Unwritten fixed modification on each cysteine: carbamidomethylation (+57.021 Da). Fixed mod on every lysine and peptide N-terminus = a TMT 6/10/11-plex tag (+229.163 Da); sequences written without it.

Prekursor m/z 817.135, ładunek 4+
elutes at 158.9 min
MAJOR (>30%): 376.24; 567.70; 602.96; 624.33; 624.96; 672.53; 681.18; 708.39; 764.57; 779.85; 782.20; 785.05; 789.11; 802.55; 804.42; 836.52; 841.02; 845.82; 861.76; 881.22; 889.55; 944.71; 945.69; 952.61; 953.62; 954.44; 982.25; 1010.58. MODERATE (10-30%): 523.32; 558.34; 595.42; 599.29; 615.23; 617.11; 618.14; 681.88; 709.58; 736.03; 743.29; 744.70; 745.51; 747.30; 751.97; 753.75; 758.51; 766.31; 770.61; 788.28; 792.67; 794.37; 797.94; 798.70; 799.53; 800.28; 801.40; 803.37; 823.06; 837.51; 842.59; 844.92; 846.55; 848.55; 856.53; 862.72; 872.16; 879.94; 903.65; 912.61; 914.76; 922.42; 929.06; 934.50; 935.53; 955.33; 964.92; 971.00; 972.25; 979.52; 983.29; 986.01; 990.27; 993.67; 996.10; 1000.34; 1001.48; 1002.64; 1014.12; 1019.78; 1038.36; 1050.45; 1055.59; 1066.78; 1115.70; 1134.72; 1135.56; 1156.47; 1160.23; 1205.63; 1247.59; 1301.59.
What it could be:
1. LLASEIYDILQSSNMADGDSFNEM[Oxidation]NSR (secure)
Measured neutral mass: 3264.511 Da
Order taken from the database: L1-I6, Y7-D8, N14-A16, D17-D19, S20-F21, N22-E23, N25-R27
Fragment assignments:
- y3, 376.24
- y4, 523.32
- y6, 766.31
- y14^2, 802.55
- y15^2, 845.82
- b6, 856.53
- y16^2, 889.55
- y17^2, 953.62
- b16^2, 990.27
- y8, 1000.34
- y8 isotope, 1001.48
- y19^2, 1066.78
- b8, 1134.72
- b8 isotope, 1135.56
- y21^2, 1205.63
- b9, 1247.59

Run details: Organism: Homo sapiens. Sample details: fraction: 18. Digest: trypsin. These are CID spectra acquired on Orbitrap Fusion Lumos. Fragment tolerance: 0.5 m/z.